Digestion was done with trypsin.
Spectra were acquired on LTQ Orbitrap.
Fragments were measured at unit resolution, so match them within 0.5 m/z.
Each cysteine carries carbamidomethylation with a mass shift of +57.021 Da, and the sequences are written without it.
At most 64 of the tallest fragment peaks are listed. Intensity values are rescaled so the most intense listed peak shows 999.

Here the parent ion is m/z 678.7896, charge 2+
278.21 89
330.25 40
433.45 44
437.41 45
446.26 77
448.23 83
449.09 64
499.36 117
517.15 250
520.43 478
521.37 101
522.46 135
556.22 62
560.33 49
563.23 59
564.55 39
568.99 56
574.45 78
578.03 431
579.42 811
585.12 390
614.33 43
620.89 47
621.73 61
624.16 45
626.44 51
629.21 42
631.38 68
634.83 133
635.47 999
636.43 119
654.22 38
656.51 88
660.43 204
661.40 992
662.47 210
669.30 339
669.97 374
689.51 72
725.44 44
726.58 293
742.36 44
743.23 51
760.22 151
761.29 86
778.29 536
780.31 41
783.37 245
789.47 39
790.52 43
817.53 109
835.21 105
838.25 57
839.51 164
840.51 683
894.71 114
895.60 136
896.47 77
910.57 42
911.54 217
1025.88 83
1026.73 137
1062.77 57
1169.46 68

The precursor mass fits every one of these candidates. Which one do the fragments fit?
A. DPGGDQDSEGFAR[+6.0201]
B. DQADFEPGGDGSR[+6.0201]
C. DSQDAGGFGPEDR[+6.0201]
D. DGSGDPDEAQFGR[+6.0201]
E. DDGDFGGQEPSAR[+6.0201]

Answer: C

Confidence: 99%
Peak labels: 579.42 y5; 840.51 y8; 778.29 b8; 578.03 y11++; 669.97 p-H2O++; 726.58 y6; 517.15 b5; 783.37 y7; 911.54 y9; 1026.73 y10; 522.46 y4; 499.36 b5-H2O; 817.53 b9-H2O; 835.21 b9; 278.21 y2-H2O; 574.45 b6; 446.26 b4; 631.38 b7; 556.22 b6-H2O; 614.33 b7-NH3